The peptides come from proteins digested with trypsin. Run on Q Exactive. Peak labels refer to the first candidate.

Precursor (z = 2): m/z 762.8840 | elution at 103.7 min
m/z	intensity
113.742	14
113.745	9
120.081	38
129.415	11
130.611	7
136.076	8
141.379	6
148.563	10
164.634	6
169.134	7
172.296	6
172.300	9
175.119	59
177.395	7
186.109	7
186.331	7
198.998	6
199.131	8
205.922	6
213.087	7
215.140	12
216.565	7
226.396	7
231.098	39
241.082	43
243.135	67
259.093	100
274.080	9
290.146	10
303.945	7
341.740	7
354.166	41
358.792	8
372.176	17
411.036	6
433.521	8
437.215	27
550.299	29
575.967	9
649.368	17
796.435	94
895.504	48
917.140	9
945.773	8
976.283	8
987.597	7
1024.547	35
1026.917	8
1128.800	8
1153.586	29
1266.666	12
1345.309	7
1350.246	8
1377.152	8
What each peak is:
175.12 y1
290.15 y2
437.22 y3
550.30 y4
649.37 y5
796.44 y6
895.50 y7
1024.55 y8
1153.59 y9
1266.67 y10
259.09 b2
372.18 b3
241.08 b2-H2O
354.17 b3-H2O
231.10 a2
215.14 int(EL-CO)
243.14 int(EL)
120.08 immonium F
Peptide: EELEEVFVLFDR
Confidence: 99%
Monoisotopic mass: 1523.7508 Da
Precursor error: +1.8 ppm
Precursor neutral mass: 1523.753 Da